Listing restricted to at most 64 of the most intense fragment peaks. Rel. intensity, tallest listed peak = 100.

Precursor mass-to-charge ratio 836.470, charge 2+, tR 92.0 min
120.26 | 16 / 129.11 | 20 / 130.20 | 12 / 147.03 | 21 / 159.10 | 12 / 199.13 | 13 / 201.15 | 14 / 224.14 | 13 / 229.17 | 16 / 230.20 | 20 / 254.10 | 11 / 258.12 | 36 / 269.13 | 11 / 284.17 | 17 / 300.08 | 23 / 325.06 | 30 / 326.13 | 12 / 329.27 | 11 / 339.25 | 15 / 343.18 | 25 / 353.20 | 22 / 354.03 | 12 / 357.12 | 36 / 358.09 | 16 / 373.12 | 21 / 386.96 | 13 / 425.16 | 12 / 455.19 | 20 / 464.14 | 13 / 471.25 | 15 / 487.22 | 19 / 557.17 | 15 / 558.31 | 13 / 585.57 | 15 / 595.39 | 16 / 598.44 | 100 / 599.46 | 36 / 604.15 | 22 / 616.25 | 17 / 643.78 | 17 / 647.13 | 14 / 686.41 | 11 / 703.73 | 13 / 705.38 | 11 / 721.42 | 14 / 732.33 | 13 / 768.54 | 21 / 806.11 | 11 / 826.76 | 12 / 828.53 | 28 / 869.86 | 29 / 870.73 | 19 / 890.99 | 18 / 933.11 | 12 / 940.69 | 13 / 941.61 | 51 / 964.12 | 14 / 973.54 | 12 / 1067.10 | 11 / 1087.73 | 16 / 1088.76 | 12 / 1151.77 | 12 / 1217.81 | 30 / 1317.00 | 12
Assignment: GAEVVEFATGIPQLLK
Confidence: very strong
Modified residues: none
Monoisotopic mass: 1670.9243 Da
Cleavages seen: 9 of 15
Neutral mass: 1670.925 Da
Assignments:
120.26 → immonium F
129.11 → b2
147.03 → y1
230.20 → a3
258.12 → b3
329.27 → a4
339.25 → b4-H2O
357.12 → b4
373.12 → y3
557.17 → a6
598.44 → y5
599.46 → y5 isotope
732.33 → b7
768.54 → y7
940.69 → y9
1087.73 → y10
1088.76 → y10 isotope

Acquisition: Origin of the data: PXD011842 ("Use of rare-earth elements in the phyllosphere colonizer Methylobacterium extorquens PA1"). The sample was taken from Methylorubrum extorquens PA1. The sample: strain: PA1; material: bacterial cells. Proteins were subjected to digestion with trypsin. Fragmentation: HCD; instrument: Orbitrap Fusion. MS2 resolution: low (0.5 m/z tolerance).